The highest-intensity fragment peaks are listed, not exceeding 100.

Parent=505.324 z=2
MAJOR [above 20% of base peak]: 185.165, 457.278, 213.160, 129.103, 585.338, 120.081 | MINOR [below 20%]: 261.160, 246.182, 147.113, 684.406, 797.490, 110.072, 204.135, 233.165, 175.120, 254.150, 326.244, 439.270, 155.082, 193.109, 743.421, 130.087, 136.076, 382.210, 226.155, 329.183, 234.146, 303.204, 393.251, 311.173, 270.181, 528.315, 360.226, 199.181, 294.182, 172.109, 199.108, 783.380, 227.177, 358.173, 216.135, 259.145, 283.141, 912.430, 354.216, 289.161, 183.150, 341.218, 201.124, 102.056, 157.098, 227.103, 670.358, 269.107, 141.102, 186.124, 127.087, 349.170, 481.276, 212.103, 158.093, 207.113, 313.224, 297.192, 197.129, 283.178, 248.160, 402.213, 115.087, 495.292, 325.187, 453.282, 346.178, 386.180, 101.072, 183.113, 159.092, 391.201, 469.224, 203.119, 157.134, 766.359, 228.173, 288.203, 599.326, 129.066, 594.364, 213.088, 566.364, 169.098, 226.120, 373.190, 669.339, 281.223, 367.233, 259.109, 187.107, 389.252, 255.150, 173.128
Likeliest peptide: VILVGAPGVGK 0.99
Modifications: none
Chemical formula: C47H84N12O12
Theoretical neutral mass: 1008.6332 Da
Bond coverage: 9 of 10
From protein: GTP:AMP phosphotransferase, mitochondrial (ADK2, Q7SGV3)
Residues: 9-19
Organism: Neurospora crassa
Measured neutral mass: 1008.633 Da
Labelled peaks: [(185.17, "a2"), (457.28, "y5"), (213.16, "b2"), (129.10, "y1-H2O"), (585.34, "y7"), (147.11, "y1"), (684.41, "y8"), (797.49, "y9"), (204.14, "y2"), (254.15, "PGV internal"), (326.24, "b3"), (155.08, "PG internal"), (130.09, "y1-NH3"), (303.20, "y3"), (311.17, "PGVG internal"), (270.18, "LVG internal"), (528.32, "y6"), (360.23, "y4"), (199.18, "IL-CO internal"), (227.18, "IL internal"), (283.14, "GAPG internal"), (341.22, "LVGA internal"), (157.10, "VG internal"), (141.10, "AP-CO internal"), (186.12, "y2-H2O"), (127.09, "PG-CO internal"), (325.19, "VGAP internal"), (101.07, "GA-CO internal"), (129.07, "GA internal"), (169.10, "AP internal"), (226.12, "GAP internal"), (187.11, "y2-NH3")]

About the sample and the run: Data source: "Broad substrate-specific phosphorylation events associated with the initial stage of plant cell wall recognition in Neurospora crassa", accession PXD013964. Sample origin: Neurospora crassa. The protein sample was treated with trypsin for digestion. Recorded on Q Exactive.